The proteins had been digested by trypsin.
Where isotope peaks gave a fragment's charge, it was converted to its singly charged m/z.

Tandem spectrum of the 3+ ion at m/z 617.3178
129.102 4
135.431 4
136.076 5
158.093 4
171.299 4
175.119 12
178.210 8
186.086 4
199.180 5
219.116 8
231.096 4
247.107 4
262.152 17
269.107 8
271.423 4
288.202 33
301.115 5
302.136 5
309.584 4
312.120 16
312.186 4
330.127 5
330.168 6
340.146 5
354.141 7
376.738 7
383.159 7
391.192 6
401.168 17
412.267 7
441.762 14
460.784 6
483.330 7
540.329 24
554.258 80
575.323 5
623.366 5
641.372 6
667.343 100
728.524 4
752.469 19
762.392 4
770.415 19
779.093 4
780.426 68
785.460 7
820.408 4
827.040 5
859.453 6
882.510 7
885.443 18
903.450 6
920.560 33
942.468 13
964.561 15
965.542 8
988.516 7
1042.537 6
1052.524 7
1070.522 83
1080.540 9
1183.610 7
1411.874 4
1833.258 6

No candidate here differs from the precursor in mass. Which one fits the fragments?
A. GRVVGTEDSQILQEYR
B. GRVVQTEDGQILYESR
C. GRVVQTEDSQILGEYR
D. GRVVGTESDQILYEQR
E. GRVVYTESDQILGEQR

The answer is GRVVQTEDGQILYESR, option B. Series b and y, matched ions: 2 for A, 15 for B, 7 for C, 2 for D and 3 for E.

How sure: 0.99
Peak assignments: 136.076 is imm. Y, 158.093 is y1-NH3, 175.119 is y1, 186.086 is GQ internal, 231.096 is TE internal, 262.152 is y2, 301.115 is DGQ internal, 312.186 is b6-H2O++, 391.192 is y3, 412.267 is b4, 540.329 is b5, 554.258 is y4, 623.366 is b6-H2O, 641.372 is b6, 667.343 is y5, 770.415 is b7, 780.426 is y6, 885.443 is b8, 942.468 is b9, 1052.524 is b10-H2O, 1070.522 is b10, 1080.540 is y9, 1183.610 is b11